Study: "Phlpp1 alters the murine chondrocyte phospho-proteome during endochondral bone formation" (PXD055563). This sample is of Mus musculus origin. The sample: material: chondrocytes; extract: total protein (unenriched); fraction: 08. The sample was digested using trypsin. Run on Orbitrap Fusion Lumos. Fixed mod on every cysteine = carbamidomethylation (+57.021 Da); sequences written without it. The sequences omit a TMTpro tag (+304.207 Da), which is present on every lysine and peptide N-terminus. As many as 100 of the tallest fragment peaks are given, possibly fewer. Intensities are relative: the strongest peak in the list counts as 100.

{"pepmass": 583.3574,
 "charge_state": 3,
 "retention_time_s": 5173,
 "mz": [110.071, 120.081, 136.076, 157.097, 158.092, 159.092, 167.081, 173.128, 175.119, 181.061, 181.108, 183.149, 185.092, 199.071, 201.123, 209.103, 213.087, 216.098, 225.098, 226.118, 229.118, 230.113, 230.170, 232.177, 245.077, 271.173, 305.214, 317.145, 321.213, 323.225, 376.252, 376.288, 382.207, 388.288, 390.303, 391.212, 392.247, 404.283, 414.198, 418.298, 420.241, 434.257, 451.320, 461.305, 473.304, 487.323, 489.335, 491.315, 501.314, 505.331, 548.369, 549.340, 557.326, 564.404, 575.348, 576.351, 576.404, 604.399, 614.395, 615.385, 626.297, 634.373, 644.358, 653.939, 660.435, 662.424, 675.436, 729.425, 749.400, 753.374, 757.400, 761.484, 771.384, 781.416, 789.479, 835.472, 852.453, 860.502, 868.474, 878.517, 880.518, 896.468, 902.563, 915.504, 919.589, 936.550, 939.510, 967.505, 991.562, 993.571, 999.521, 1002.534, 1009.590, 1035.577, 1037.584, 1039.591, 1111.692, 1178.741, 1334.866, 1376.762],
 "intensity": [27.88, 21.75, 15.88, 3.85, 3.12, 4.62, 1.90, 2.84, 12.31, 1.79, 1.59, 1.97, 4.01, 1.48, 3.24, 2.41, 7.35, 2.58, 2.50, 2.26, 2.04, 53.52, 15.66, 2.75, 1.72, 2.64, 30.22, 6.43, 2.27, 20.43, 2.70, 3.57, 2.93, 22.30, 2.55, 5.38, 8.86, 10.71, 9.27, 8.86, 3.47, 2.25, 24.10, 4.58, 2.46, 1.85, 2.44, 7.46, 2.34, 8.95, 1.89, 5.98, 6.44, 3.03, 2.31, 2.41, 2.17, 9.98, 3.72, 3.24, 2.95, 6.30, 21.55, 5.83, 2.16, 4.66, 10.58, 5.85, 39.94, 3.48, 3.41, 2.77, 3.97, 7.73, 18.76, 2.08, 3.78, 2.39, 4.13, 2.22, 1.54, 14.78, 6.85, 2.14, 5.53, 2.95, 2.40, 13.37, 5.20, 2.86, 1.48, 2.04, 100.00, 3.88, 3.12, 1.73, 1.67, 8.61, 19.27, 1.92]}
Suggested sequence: VSLANLKPSPN (confidence 99%)
Mods: only the fixed ones
Theoretical neutral mass: 1747.0489 Da
Share of listed intensity explained: 26%
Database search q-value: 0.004
Species: Mus musculus
Observed mass: 1747.050 Da
Matched peaks: 213.087: y2-NH3; 230.113: y2; 305.214: whole tag; 317.145: y3; 376.288: a1; 404.283: b1; 414.198: y4; 473.304: b2-H2O; 491.315: b2; 576.404: a3; 604.399: b3; 660.435: int(NLK); 675.436: b4; 761.484: a5; 789.479: b5; 902.563: b6; 1334.866: b7